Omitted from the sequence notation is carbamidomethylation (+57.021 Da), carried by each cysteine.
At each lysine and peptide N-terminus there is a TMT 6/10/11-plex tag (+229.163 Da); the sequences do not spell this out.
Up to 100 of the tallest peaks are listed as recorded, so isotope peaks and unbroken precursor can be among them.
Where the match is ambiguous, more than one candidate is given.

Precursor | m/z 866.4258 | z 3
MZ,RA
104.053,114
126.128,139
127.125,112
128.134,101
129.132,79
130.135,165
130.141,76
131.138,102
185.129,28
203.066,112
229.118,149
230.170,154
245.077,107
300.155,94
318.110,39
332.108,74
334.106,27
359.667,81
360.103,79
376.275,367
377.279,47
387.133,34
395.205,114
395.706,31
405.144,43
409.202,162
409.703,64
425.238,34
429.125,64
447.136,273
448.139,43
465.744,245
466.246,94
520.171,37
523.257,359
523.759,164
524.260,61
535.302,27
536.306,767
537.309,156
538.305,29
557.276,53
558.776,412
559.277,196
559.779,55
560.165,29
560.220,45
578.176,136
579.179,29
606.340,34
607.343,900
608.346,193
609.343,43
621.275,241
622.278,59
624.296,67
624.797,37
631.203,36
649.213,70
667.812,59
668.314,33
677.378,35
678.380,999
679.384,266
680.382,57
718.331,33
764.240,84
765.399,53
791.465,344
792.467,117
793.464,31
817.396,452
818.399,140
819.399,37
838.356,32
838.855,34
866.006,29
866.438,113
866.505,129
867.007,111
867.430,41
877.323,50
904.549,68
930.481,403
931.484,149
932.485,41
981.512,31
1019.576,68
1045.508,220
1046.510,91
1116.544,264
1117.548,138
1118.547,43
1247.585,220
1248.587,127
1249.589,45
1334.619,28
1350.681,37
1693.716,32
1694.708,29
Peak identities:
376.275: y1
536.306: y2
607.343: y3
678.380: y4
791.465: y5
904.549: y6
1019.576: y7
1350.681: y10
621.275: b3
718.331: b4
817.396: b5
930.481: b6
1045.508: b7
1116.544: b8
1247.585: b9
1334.619: b10
1693.716: b13
557.276: b3-CH4SO
981.512: b7-CH4SO
185.129: int LA
203.066: int SD
229.118: int ID
245.077: int DE
300.155: int IDA
318.110: int DAM
332.108: int SDE
334.106: int MSD
360.103: int DED
405.144: int DAMS
425.238: int DPVI
447.136: int SDED
104.053: Imm-M
230.170: cleaved tag
126.128: tag reporter
127.125: tag reporter
128.134: tag reporter
129.132: tag reporter
130.135: tag reporter
130.141: tag reporter
131.138: tag reporter
377.279: y1 isotope
448.139: int SDED isotope
537.309: y2 isotope
608.346: y3 isotope
622.278: b3 isotope
679.384: y4 isotope
680.382: y4 2nd isotope
792.467: y5 isotope
793.464: y5 2nd isotope
818.399: b5 isotope
819.399: b5 2nd isotope
931.484: b6 isotope
932.485: b6 2nd isotope
1046.510: b7 isotope
1117.548: b8 isotope
1118.547: b8 2nd isotope
1248.587: b9 isotope
1249.589: b9 2nd isotope
1694.708: b13 isotope
Likeliest peptide: EM(+15.99)DPVIDAMSDEDLLAACK
Reliability: very strong
Formula: C103[13C]8H183N23[15N]2O39S3
Theoretical neutral mass: 2596.2476 Da
Precursor mass error: +3.1 ppm
Cleavages seen: 15 of 18
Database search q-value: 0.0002
Protein: DNA-directed RNA polymerase subunit beta (rpoB, A0ABX6NLD5)
Protein positions: 1172-1190
Species: Oceanidesulfovibrio marinus

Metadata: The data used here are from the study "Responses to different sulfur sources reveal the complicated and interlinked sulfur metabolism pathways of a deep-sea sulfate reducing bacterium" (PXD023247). The origin of the sample is Oceanidesulfovibrio marinus. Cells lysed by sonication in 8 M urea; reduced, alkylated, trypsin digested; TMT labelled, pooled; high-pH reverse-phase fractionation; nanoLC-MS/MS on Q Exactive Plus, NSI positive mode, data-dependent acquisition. Experimental condition: run type: fraction series; strain: CS1; material: cells. Protease: trypsin. Fragmentation was carried out by HCD, with Q Exactive Plus as the instrument.